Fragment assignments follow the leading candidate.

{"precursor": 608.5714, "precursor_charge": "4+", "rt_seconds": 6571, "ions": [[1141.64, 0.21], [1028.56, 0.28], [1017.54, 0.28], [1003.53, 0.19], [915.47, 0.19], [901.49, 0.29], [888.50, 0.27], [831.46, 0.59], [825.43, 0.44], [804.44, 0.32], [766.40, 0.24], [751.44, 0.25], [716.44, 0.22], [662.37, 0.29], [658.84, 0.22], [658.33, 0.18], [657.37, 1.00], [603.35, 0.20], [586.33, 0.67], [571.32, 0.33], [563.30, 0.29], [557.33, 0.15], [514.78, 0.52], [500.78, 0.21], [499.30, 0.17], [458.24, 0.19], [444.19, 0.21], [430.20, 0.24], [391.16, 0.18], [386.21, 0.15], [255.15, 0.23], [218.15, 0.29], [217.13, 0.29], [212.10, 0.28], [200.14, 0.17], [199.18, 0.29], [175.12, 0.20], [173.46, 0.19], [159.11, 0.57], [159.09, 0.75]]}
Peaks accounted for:
218.15	y2 +AK
159.11	y3(2+) +V
751.44	y7
888.50	y8 +H
1003.53	y9 +N[Deamidated]
658.33	y12(2+) +PNT
603.35	b5
716.44	b6 +L
831.46	b7 +D
1017.54	b8 +W
200.14	y2-H2O
159.09	W immonium
658.84	y12(2+) iso1
Leading candidate: KVDFLLDWVPNTN[Deamidated]HTGLYVAK [moderate] or KVDFLLDWVPN[Deamidated]TNHTGLYVAK [very weak]
Source protein: NMT1/THI5-like protein (HMPREF0397_0386, D5RB01); Protein's organism: Fusobacterium nucleatum

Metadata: The sample was obtained from Fusobacterium nucleatum subsp. nucleatum ATCC 23726. Sample conditions: strain: ATCC 23726; material: cells; genome: NZ_CP028109.1. The protease here was trypsin. For these measurements the instrument was Orbitrap Fusion and fragmentation was done by HCD.